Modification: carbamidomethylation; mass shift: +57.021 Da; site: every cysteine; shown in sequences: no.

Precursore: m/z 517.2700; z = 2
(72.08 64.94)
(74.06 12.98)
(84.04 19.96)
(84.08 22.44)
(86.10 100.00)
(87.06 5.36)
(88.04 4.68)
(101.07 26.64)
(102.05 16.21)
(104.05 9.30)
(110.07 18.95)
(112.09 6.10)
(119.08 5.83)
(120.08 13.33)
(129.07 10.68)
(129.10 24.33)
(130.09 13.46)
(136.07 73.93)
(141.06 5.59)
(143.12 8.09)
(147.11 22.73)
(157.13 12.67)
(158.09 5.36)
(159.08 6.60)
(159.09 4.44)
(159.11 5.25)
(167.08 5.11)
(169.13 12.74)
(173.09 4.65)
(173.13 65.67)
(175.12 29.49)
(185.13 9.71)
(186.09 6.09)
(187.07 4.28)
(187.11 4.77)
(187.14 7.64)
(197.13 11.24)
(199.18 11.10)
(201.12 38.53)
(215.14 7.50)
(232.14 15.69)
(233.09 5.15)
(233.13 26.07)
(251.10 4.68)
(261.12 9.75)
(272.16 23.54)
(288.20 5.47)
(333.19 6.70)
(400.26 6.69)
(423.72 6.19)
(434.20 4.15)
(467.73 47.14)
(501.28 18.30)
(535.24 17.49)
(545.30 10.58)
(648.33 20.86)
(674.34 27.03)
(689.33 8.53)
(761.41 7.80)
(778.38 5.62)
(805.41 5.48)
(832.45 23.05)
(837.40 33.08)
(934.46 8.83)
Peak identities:
175.12  y1+
288.20  y2+
545.30  y4+
674.34  y5+
837.40  y6+
934.46  y7+
467.73  y7++
197.13  b2+
158.09  y1-NH3+
169.13  a2+
72.08  immonium V
84.04  immonium E-H2O
86.10  immonium L/I
101.07  immonium Q
102.05  immonium E
112.09  immonium R-NH3
136.07  immonium Y
Assignment: VPYEEQLR
ID confidence: firm, 99%
Modified residues: none | Chemical formula: C46H72N12O15 | Theoretical neutral mass: 1032.5240 Da | Matched intensity: 46% | Backbone bonds with an ion: 6 of 7 | Source protein: tRNA (uracil(54)-C(5))-methyltransferase (TRMT2A, A0A671YJT8) | Residues: 172-179 | Observed mass: 1032.525 Da | Order not fixed by the main ion series: E5-Q6

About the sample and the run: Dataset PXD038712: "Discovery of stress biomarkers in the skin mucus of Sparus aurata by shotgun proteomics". Source organism: Sparus aurata. Sample details: material: skin mucus; treatment: repeated net-handling. enzyme=trypsin. MS/MS acquired on Q Exactive.